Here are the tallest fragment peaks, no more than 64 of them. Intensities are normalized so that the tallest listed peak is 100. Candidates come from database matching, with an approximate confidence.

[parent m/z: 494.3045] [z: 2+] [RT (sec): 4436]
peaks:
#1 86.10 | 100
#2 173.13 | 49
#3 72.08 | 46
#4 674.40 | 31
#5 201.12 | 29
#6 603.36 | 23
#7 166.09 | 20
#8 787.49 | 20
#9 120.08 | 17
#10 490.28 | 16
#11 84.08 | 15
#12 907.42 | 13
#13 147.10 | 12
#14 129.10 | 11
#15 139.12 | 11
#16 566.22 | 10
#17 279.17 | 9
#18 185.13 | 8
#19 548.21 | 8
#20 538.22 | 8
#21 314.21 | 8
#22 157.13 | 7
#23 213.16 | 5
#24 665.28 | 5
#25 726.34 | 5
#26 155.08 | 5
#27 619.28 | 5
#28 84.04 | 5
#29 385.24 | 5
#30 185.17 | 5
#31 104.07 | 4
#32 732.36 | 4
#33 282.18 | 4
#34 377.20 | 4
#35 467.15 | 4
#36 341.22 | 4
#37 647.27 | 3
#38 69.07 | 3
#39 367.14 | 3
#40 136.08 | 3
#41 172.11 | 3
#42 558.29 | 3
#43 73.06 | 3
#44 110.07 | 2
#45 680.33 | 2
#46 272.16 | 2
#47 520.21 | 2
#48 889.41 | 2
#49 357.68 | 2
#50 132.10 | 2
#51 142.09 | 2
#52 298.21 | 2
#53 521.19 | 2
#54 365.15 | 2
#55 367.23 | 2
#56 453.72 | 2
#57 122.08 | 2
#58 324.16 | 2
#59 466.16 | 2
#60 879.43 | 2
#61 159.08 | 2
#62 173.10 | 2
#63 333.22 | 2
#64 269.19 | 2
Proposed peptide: SIIAIIRAM (tentative); alternatively SILAIIRAM (tentative)
Mass alone cannot separate the I and L versions.
Neutral mass: 986.594 Da
Matched peaks, assuming the first: 377.20 -> y3, 490.28 -> y4, 603.36 -> y5, 674.40 -> y6, 787.49 -> y7, 201.12 -> b2, 314.21 -> b3, 385.24 -> b4, 367.23 -> b4-18, 173.13 -> a2, 157.13 -> IA-28 internal, 185.13 -> IA internal, 298.21 -> IIA internal, 86.10 -> imm. L/I

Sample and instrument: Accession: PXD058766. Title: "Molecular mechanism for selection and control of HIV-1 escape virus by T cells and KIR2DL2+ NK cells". Organisms in this study: Homo sapiens and Human immunodeficiency virus 1. Experimental condition: strain: CD4.221-C*12:02; material: B lymphoblastoid cells; treatment: HIV-1 NL4-3 PolV472A infection; genotype: virus Pol V472A mutant; time: 3 days post infection; extract: HLA class I peptides (W6/32 immunoprecipitation); fraction: even fraction pool. Was there a digestion step? No, the peptides were measured without protease treatment. Acquisition was done on Q Exactive HF.